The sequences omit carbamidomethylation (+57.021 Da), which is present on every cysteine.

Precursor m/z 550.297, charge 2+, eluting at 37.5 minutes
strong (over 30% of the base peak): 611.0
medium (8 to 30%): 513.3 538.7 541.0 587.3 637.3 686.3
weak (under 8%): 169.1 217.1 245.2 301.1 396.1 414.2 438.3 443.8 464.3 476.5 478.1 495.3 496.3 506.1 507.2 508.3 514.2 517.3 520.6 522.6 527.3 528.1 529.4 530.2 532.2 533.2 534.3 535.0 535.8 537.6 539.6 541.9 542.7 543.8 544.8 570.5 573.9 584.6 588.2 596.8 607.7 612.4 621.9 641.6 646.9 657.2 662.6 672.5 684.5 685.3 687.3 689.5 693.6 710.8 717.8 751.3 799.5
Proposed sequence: GDQLVPFSTK(+8)
Match probability: 0.75
Neutral mass: 1098.579 Da
Annotated peaks:
b3 301.1
b4 414.2
y8++ 464.3
b5-H2O 495.3
b5-NH3 496.3
b5 513.3
b5 13C 514.2
precursor-H2O++ 541.0
y5 587.3
y5 13C 588.2
y6 686.3
y6 13C 687.3
y7 799.5

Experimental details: The analysed material came from Homo sapiens. The sample: strain: HEK293; material: cells; genotype: stable BZW2 expression; extract: anti-FLAG immunoprecipitation. Enzyme used for proteolysis: trypsin. MS instrument: Orbitrap Fusion | fragmentation: CID. MS2 resolution: low (0.5 m/z tolerance).